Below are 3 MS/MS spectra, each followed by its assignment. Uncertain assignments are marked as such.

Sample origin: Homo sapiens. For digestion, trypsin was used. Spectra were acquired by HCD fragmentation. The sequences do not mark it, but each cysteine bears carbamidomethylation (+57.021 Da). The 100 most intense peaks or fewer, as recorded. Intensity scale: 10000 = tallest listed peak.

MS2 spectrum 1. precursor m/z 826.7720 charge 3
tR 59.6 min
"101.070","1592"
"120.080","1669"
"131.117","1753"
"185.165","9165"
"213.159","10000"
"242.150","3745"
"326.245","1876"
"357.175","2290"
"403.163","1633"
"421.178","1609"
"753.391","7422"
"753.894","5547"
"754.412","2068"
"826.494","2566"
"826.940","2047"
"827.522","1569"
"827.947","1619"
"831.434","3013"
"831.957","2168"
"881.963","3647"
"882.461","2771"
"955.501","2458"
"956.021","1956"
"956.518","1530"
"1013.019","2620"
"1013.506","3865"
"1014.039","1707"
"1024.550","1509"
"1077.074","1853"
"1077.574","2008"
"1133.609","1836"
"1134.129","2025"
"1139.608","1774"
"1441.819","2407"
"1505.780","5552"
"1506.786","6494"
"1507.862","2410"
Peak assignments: 1505.78 [y14], 753.39 [y14²⁺], 831.43 [y16²⁺ +GV], 881.96 [y17²⁺ +T], 955.50 [y18²⁺ +F], 1013.02 [y19²⁺ +D], 213.16 [b2 +VI], 326.25 [b3 +L], 185.17 [a2], 242.15 [internal LQ], 357.18 [internal LQD], 101.07 [immonium Q], 120.08 [immonium F], 753.89 [y14²⁺+i], 882.46 [y17²⁺+i], 1506.79 [y14+i]
Candidates:
1. VILQDFTGVPAVVDFAAM[Oxidation]RDAVK (highly likely)
Mods: oxidation on M18
Formula: C112H180N28O33S
Calculated monoisotopic mass: 2477.2988 Da

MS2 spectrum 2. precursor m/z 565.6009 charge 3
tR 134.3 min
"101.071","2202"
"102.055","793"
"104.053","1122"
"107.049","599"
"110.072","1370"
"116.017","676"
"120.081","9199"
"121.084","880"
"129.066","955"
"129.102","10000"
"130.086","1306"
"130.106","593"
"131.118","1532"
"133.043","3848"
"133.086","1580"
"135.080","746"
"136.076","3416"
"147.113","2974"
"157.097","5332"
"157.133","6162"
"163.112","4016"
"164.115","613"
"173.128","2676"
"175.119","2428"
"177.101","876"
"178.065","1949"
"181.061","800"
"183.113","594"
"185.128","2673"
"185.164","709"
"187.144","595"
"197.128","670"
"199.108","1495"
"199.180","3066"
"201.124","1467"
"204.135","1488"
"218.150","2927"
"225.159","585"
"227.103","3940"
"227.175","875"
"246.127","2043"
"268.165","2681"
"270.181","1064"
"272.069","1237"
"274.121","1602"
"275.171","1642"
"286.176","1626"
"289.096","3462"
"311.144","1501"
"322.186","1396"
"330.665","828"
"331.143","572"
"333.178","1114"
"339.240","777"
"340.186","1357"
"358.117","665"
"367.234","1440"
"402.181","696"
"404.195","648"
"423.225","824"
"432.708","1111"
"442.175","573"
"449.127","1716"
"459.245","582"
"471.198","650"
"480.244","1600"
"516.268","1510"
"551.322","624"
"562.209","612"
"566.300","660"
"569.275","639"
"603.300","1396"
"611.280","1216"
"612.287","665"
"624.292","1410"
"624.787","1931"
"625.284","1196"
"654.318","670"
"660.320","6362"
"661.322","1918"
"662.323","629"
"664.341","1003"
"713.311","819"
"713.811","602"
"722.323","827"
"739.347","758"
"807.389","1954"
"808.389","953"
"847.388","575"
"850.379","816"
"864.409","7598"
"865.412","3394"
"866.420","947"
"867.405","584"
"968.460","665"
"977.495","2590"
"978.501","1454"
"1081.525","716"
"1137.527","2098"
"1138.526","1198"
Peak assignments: 175.12 [y1 +R], 322.19 [y2 +F], 459.25 [y3 +H], 516.27 [y4 +G], 603.30 [y5 +S], 660.32 [y6 +G], 330.67 [y6²⁺], 807.39 [y7 +F], 404.20 [y7²⁺], 864.41 [y8 +G], 432.71 [y8²⁺], 977.50 [y9 +L], 1137.53 [y10 +C], 713.31 [y12²⁺ +CQ], 157.10 [b1 +[Carbamyl]-L], 270.18 [b2 +L], 847.39 [y8-NH3], 480.24 [y9-H2O²⁺], 624.29 [y11-H2O²⁺], 624.79 [y11-NH3²⁺], 129.10 [a1], 331.14 [internal CLG], 402.18 [internal LCQ], 449.13 [internal CQC], 562.21 [internal LCQC], 101.07 [immonium Q], 110.07 [immonium H], 120.08 [immonium F], 133.04 [immonium C(cam)], 121.08 [immonium F+i], 130.11 [a1+i], 625.28 [y11-NH3²⁺+i], 661.32 [y6+i], 662.32 [y6+2i], 713.81 [y12²⁺+i], 808.39 [y7+i], 865.41 [y8+i], 866.42 [y8+2i], 978.50 [y9+i], 1138.53 [y10+i]
Candidates:
1. [Carbamyl]-LLCQCLGFGSGHFR (almost certain)
Mods: carbamylation on the N-terminus
Formula: C73H111N23O20S2
Calculated monoisotopic mass: 1693.7817 Da

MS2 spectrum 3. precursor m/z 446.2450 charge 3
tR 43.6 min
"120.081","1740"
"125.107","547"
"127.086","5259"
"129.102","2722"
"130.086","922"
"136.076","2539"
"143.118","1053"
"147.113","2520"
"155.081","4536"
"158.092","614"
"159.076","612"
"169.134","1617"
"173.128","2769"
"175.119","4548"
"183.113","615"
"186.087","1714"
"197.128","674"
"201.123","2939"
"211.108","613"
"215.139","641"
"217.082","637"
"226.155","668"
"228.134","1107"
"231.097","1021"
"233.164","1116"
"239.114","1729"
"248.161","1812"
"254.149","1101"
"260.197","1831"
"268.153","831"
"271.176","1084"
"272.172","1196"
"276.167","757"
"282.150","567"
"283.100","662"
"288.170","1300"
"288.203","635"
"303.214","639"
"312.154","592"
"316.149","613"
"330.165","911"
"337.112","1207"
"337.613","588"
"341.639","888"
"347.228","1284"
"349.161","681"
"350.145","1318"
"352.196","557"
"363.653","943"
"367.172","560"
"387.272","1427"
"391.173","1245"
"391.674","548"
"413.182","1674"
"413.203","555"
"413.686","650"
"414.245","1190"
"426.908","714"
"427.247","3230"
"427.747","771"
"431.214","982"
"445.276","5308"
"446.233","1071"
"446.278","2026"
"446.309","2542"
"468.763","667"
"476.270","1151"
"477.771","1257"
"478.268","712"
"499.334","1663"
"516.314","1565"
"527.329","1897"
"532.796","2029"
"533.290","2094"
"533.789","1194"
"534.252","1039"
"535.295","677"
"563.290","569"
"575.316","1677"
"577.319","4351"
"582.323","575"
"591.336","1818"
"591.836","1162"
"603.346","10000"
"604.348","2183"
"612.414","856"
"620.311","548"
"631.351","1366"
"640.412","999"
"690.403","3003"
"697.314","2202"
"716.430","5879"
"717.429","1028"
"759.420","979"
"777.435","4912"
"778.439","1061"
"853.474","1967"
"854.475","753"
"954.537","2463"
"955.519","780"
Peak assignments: 175.12 [y1 +R], 288.20 [y2 +I], 387.27 [y3 +V], 516.31 [y4 +E], 603.35 [y5 +S], 716.43 [y6 +I], 427.25 [y7²⁺ +H], 954.54 [y8 +T], 477.77 [y8²⁺], 591.34 [y10²⁺ +VQ], 426.91 [y11³⁺ +P], 155.08 [b2 +GP], 254.15 [b3 +V], 620.31 [b6 +QTH], 158.09 [y1-NH3], 271.18 [y2-NH3], 468.76 [y8-H2O²⁺], 532.80 [y9-H2O²⁺], 533.29 [y9-NH3²⁺], 631.35 [y11-NH3²⁺], 127.09 [a2], 226.16 [a3], 312.15 [internal ISE-H2O], 316.15 [internal SEV], 330.17 [internal ISE], 349.16 [internal QTH-H2O], 352.20 [internal THI], 367.17 [internal QTH], 563.29 [internal PVQTH], 427.75 [y7²⁺+i], 478.27 [y8²⁺+i], 533.79 [y9-NH3²⁺+i], 591.84 [y10²⁺+i], 604.35 [y5+i], 717.43 [y6+i]
Candidates:
1. GPVQTHISEVIR via the M+1 peak (about even)
2. GPVQ[Deamidated]THISEVIR (less likely)
A deamidated peptide is hard to tell from a heavier isotope of the unmodified one.